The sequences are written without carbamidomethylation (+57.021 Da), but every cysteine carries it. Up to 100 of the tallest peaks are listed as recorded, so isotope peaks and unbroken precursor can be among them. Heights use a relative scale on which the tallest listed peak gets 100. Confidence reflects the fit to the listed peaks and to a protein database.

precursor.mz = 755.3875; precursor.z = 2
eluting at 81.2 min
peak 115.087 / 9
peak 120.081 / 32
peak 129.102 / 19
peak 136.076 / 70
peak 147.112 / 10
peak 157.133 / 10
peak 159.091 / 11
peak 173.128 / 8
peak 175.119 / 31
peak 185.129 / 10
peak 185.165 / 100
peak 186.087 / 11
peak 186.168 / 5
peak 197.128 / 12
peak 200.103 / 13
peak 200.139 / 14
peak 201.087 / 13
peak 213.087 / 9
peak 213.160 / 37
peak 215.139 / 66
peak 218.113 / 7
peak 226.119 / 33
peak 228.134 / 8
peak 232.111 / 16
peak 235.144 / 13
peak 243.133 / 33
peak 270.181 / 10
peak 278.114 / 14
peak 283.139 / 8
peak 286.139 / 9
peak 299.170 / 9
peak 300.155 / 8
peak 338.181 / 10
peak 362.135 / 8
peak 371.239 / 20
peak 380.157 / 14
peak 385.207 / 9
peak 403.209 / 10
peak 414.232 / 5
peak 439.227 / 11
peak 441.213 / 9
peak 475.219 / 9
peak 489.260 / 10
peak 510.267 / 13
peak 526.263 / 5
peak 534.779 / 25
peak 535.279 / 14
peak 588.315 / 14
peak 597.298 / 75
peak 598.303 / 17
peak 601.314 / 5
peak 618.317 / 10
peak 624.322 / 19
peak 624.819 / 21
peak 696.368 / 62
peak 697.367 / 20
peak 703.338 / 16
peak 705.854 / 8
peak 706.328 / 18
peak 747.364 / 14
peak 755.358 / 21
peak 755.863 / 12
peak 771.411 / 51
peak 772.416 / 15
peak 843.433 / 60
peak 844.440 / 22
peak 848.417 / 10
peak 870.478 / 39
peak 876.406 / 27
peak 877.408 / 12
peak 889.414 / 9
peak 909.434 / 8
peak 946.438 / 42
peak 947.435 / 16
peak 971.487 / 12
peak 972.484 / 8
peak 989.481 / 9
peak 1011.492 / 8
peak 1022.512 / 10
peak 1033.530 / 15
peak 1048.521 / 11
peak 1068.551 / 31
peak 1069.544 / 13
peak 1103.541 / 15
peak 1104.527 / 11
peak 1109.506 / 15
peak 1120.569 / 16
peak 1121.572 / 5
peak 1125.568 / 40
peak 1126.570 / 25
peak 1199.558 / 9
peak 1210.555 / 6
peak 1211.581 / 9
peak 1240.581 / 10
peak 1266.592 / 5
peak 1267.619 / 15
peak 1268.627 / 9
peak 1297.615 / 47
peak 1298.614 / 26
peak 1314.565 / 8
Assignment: EIFSYVGNTQPVR (prob. 0.99)
PTMs: none
Formula: C68H104N18O21
Theoretical neutral mass: 1508.7623 Da
Precursor error: -1.3 ppm
Intensity explained: 27%
Observed mass: 1508.760 Da
Peak annotations:
| m/z | ion |
|---|---|
| 175.119 | y1 |
| 371.239 | y3 |
| 771.411 | y7 |
| 870.478 | y8 |
| 1033.530 | y9 |
| 1120.569 | y10 |
| 243.133 | b2 |
| 1011.492 | b9 |
| 696.368 | y6-H2O |
| 1103.541 | y10-NH3 |
| 215.139 | a2 |
| 120.081 | immonium F |
| 136.076 | immonium Y |
| 697.367 | y6-H2O isotope |
| 772.416 | y7 isotope |
| 1121.572 | y10 isotope |

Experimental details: The sample originates from Nematostella vectensis. Peptides were produced with trypsin as the protease. The spectra come from Q Exactive, and fragmentation was by HCD.